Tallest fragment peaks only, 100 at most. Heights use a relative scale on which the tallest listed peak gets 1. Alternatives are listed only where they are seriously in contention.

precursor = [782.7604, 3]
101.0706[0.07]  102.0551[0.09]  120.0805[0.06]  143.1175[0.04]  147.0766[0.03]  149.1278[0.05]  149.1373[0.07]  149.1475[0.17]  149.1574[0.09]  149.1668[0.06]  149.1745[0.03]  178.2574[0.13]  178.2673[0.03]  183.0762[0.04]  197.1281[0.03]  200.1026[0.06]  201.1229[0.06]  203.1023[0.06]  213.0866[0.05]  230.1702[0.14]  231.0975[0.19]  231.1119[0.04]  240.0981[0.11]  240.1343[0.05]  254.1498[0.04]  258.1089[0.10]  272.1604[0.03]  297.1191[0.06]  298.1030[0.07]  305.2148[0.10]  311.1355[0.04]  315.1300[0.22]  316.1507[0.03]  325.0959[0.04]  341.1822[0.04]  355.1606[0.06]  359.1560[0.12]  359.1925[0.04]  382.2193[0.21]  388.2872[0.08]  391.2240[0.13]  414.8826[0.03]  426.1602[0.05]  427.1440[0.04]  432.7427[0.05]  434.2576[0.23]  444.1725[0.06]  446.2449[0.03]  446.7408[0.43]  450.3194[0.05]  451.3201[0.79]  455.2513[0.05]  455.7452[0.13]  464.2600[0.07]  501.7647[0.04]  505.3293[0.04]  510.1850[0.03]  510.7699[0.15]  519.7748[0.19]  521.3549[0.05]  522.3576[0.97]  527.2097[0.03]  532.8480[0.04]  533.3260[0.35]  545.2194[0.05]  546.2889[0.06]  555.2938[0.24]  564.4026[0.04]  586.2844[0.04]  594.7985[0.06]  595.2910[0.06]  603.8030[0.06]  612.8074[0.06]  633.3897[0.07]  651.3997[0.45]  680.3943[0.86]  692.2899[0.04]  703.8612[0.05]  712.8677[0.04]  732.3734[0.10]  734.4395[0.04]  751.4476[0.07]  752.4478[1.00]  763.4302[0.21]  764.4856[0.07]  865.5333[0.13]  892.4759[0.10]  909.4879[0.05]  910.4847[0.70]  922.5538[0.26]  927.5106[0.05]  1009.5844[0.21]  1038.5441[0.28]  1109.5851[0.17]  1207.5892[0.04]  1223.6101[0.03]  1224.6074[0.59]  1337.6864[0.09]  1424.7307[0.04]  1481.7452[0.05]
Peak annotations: 752.4478 = y(4); 522.3576 = y(2); 680.3943 = b(3); 451.3201 = y(1); 910.4847 = b(5); 1224.6074 = b(8); 651.3997 = y(3); 533.3260 = b(2); 1038.5441 = b(6); 922.5538 = y(6); 434.2576 = b(1); 315.1300 = int. QAD; 1009.5844 = y(7); 763.4302 = b(4)-18; 231.0975 = int. TE; 1109.5851 = b(7); 865.5333 = y(5); 359.1560 = int. TEQ; 240.0981 = int. EQ-18; 305.2148 = intact tag; 892.4759 = b(5)-18; 258.1089 = int. EQ; 1337.6864 = b(9); 102.0551 = imm E; 101.0706 = imm Q; 633.3897 = y(3)-18; 444.1725 = int. EQAD; 200.1026 = int. QA; 203.1023 = int. TE-28; 120.0805 = imm F; 201.1229 = int. LS; 213.0866 = int. TE-18; 1481.7452 = b(11); 1424.7307 = b(10); 359.1925 = int. SGIT; 505.3293 = a(2); 1207.5892 = b(8)-17; 734.4395 = y(4)-18; 254.1498 = int. GIT-18; 316.1507 = int. DLS; 272.1604 = int. GIT
Proposed sequence: [TMTpro]-EVFTEQADLSGITEAK[TMTpro]
Estimated confidence: near certain, 99%
Calculated mass: 2345.2612 Da | Mass error: -0.8 ppm | Explained intensity: 68% | Bond coverage: 14 of 15 | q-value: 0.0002 | Measured neutral mass: 2345.259 Da | Order not shown by the fragments: T4-E5

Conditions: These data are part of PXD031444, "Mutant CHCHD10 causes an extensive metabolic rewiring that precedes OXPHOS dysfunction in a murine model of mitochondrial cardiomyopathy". The sample was sourced from Mus musculus. Sample conditions: material: heart. The protease used was trypsin. Spectra were acquired by HCD fragmentation; the instrument was Orbitrap Fusion Lumos.